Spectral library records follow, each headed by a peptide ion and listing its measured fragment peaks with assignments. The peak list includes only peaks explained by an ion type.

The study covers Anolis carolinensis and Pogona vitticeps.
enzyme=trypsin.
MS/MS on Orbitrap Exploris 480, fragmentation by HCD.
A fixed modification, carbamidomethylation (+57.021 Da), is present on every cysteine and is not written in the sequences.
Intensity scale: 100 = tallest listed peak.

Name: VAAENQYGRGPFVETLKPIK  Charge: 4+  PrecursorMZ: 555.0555
115.09 17 int AA-CO
120.08 15 immonium F
127.09 11 int GP-CO
129.10 81 y1-H2O
130.09 14 y1-NH3
136.08 100 immonium Y
143.08 18 int AA
143.12 66 a2
147.11 31 y1
155.08 16 int GP
171.11 43 b2
173.09 20 int AE-CO
201.09 20 int AE
242.15 8 b3
260.20 13 y2
357.25 39 y3
616.34 10 y16+++
699.48 11 y6
721.43 29 y13++
802.97 47 y14++
828.52 21 y7
867.00 17 y15++
924.02 31 y16++
980.03 11 y17-NH3++
988.53 22 y17++
ID confidence: probable

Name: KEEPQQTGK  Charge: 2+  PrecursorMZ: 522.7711
129.10 100 y1-H2O
130.09 11 y1-NH3
147.11 19 y1
186.12 6 y2-H2O
204.14 20 y2
240.14 19 b2-H2O
241.12 7 b2-NH3
258.15 6 b2
305.18 16 y3
354.18 16 int PQQ
369.18 8 b3-H2O
387.19 15 b3
412.20 3 b7-H2O++
415.23 5 y4-H2O
416.22 8 y4-NH3
433.24 9 y4
455.23 4 int PQQT
513.76 20 p-H2O++
514.26 42 p-NH3++
544.28 5 y5-NH3
595.27 4 b5-NH3
612.30 6 b5
740.36 5 b6
769.39 22 y7-H2O
787.40 28 y7
841.41 4 b7
880.42 4 b8-H2O
898.42 14 b8
899.41 11 y8-NH3
916.44 46 y8
ID confidence: secure